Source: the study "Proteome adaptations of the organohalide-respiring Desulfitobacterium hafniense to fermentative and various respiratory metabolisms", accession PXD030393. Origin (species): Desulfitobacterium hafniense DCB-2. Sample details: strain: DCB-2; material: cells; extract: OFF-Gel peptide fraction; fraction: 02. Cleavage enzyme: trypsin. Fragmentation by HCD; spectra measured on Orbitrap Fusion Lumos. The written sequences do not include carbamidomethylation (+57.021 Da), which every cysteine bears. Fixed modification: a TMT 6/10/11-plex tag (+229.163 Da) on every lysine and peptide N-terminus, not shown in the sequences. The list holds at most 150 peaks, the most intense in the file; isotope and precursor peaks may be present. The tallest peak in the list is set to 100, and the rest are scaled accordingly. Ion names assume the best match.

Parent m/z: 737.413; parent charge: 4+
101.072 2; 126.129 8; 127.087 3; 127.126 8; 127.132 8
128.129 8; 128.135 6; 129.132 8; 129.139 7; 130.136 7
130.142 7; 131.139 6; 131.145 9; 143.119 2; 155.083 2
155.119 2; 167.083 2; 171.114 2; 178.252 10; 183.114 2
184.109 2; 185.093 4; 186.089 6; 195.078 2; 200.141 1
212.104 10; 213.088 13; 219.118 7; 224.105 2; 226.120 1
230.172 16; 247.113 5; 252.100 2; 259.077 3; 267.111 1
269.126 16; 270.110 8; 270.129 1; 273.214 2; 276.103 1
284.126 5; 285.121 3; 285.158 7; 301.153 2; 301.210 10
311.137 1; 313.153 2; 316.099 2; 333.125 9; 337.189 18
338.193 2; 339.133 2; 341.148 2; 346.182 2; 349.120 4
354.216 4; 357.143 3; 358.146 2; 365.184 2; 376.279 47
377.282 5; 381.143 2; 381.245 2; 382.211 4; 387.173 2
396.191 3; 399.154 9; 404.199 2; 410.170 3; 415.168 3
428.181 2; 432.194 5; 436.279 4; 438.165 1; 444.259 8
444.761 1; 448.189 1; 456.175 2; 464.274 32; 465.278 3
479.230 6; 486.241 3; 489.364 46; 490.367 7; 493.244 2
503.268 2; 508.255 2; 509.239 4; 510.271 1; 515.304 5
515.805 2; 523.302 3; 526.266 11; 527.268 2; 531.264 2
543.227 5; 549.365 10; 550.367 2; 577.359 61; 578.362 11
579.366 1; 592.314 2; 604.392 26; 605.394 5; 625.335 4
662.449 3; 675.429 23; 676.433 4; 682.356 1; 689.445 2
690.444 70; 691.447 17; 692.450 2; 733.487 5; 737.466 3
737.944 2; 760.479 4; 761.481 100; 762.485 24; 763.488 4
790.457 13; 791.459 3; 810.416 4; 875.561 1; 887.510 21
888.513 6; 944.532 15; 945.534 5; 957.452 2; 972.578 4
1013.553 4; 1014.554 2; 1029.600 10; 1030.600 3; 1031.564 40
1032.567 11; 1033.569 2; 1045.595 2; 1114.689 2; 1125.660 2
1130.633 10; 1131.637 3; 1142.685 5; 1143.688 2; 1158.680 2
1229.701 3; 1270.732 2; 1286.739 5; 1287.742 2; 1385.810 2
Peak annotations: no assignments
Rank 1: none found